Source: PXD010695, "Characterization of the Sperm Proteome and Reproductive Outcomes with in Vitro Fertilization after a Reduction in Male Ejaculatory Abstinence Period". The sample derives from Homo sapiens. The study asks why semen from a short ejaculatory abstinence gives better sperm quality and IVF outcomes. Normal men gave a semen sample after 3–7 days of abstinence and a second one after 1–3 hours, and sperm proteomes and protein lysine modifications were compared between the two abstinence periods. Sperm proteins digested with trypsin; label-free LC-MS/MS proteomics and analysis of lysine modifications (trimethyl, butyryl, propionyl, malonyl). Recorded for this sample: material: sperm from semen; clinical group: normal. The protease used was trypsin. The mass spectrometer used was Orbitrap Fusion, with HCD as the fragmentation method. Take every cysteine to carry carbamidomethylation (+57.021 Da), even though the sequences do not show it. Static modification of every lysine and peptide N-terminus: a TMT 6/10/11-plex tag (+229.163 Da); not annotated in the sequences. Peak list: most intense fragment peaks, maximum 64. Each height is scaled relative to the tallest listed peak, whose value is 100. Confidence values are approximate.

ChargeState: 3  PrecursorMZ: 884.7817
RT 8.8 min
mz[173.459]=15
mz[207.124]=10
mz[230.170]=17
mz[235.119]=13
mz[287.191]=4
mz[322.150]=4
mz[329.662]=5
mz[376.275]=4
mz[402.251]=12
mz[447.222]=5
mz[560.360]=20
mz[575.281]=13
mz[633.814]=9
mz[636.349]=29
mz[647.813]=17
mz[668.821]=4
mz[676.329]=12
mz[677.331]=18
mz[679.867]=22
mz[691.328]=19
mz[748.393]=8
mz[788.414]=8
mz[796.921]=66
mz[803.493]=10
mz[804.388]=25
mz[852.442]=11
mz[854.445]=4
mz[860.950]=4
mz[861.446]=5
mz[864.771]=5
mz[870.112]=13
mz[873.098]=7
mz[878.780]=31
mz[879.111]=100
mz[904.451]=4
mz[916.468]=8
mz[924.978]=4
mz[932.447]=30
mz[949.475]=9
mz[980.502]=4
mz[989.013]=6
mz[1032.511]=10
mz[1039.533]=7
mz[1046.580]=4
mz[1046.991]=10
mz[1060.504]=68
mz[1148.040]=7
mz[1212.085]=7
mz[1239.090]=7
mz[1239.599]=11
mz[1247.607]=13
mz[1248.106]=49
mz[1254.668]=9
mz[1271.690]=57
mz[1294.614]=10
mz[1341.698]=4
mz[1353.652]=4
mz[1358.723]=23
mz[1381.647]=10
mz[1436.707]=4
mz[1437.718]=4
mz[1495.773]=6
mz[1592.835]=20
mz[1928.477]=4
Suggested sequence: GCQTQQQPHSPQNESRPSK
Estimated confidence: 99%
PTMs: only the fixed ones; Calculated mass: 2651.3240 Da; Precursor error: -0.3 ppm; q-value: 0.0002; Protein: Sperm mitochondrial-associated cysteine-rich protein (SMCP, P49901); Neutral mass: 2651.323 Da
Annotated peaks:
207.124	PH-CO internal
230.170	whole tag
235.119	PH internal
287.191	b1
322.150	PHS internal
376.275	y1
402.251	y5^2+
447.222	b2
560.360	y3
575.281	b3
636.349	y9^2+
647.813	b9^2+
676.329	b4
679.867	y10^2+
691.328	b10^2+
748.393	y11^2+
788.414	y12-NH3^2+
796.921	y12^2+
803.493	y5
804.388	b5
852.442	y13-NH3^2+
860.950	y13^2+
861.446	y13^2+ isotope
878.780	parent-H2O^3+
879.111	parent-NH3^3+
904.451	a6
916.468	y14-NH3^2+
924.978	y14^2+
932.447	b6
980.502	y15-NH3^2+
989.013	y15^2+
1032.511	a7
1039.533	y16^2+
1046.580	y7
1046.991	b16^2+
1060.504	b7
1254.668	y9-NH3
1271.690	y9
1294.614	b9
1341.698	y10-NH3
1353.652	a10
1358.723	y10
1381.647	b10
1495.773	y11
1592.835	y12